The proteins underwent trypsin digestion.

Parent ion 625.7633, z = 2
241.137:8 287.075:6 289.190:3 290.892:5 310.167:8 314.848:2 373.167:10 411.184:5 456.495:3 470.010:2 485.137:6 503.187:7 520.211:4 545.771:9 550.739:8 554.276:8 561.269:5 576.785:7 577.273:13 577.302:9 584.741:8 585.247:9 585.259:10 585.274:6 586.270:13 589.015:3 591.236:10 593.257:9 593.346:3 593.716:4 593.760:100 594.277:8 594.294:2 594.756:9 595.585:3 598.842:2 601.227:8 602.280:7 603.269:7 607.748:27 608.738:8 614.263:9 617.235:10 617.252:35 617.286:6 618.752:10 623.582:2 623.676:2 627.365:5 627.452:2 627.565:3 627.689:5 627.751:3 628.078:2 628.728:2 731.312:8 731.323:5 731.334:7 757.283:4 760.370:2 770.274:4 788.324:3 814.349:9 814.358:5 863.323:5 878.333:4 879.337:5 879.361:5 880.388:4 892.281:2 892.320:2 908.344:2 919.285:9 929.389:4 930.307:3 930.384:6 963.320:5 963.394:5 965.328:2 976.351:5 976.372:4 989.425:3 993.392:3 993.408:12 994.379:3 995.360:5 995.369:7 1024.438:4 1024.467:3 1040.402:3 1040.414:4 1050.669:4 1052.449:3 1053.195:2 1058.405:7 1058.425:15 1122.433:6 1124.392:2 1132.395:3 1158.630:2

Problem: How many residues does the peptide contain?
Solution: Length: 9 residues.

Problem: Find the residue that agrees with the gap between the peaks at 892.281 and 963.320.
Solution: The step is 71.039; alanine (A) has residue mass 71.037 and matches it.

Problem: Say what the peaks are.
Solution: y_4 = 602.280, y_5 = 731.312, y_6 = 878.333, y_7 = 993.392, y_8 = 1122.433, b_3 = 373.167, b_4 = 520.211, b_6 = 892.281, b_7 = 963.320, y_4-NH3 = 585.247, y_6-CH4SO = 814.349, y_7-NH3 = 976.351, y_8-CH4SO = 1058.425, b_4-NH3 = 503.187, b_8-H2O = 1058.405, precursor-CH4SO^2+ = 593.760, precursor-NH3^2+ = 617.252

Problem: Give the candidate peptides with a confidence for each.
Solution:
* KEDM[Oxidation]EY[Phospho]ALR (0.99)